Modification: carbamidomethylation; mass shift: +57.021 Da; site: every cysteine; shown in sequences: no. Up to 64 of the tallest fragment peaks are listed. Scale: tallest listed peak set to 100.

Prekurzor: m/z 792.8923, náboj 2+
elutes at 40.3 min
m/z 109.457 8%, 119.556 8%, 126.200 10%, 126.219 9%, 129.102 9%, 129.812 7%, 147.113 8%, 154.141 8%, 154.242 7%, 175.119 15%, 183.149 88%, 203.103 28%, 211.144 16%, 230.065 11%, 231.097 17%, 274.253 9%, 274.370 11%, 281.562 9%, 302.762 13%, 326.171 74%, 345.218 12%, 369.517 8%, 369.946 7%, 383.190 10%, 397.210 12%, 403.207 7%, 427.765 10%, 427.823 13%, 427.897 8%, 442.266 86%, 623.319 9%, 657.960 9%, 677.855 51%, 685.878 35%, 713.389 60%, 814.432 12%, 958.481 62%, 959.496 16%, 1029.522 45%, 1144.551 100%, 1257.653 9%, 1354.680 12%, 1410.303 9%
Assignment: TEPLDAGSTPSSPPTK
How sure: 0.99
Modified residues: none
Molecular formula: C67H109N17O27
Error: +1.4 ppm
Matched intensity: 74%
Backbone bonds with an ion: 10 of 15
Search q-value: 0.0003
From protein: AFG3 like matrix AAA peptidase subunit 2, isoform A (Afg3l2, Q8T4G5)
Measured neutral mass: 1583.770 Da
Stretches of unproven order: T1-E2, G7-S8, P10-S12, P14-T15
Peak labels: y1-H2O at 129.102, y1 at 147.113, int PL-CO at 183.149, a2 at 203.103, int PL at 211.144, b2 at 231.097, int PLD at 326.171, y3 at 345.218, int SPPT at 383.190, int PLDA at 397.210, y4 at 442.266, y14++ at 677.855, y7 at 713.389, y8 at 814.432, y10 at 958.481, y11 at 1029.522, y12 at 1144.551, y13 at 1257.653, y14 at 1354.680

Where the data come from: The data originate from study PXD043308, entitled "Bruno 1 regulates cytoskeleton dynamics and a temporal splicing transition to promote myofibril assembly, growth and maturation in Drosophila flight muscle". Species sampled: Drosophila melanogaster. Proteins were subjected to digestion with trypsin. The peptide ions were fragmented by HCD; the mass spectrometer was Q Exactive HF.